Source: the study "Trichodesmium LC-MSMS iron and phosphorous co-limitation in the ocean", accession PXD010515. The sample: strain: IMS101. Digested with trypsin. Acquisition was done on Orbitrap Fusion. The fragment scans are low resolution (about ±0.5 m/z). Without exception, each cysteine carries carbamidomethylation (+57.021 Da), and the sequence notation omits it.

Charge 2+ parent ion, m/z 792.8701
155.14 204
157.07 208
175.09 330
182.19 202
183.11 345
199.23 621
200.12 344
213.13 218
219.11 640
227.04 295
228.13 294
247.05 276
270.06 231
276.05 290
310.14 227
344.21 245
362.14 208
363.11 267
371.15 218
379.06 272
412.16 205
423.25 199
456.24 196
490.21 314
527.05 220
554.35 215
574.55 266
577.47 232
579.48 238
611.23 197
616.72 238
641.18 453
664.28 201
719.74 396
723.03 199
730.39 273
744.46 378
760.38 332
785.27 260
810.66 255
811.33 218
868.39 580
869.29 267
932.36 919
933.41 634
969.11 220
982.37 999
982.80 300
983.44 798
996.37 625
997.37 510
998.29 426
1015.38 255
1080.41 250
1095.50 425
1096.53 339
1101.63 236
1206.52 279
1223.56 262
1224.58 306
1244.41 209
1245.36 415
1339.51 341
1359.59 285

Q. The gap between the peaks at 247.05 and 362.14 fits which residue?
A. The two peaks differ by 115.09; this matches aspartate (D), residue mass 115.03.

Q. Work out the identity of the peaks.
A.
- y1 +R, 175.09
- y6, 664.28
- y7 +F, 811.33
- y8 +G, 868.39
- y9 +N, 982.37
- y10 +L, 1095.50
- y11 +Q, 1223.56
- b2 +M(ox)V, 247.05
- b3 +D, 362.14
- b11, 1224.58
- y1-H2O, 157.07
- a2, 219.11
- y3-NH3 or b3-H2O, 344.21
- y4 or b4, 490.21
- b11-H2O or y11-NH3, 1206.52
- y8 13C, 869.29
- y10 13C, 1096.53

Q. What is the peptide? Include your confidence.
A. M(ox)VDQLNGFSSEVSR, probability 0.99

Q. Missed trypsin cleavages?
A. No site was missed.

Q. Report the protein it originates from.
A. Methyl-accepting chemotaxis sensory transducer (Tery_4229, Q10WZ4), residues 279 to 292.

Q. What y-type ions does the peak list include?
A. y1, y6, y7, y8, y9, y10 and y11.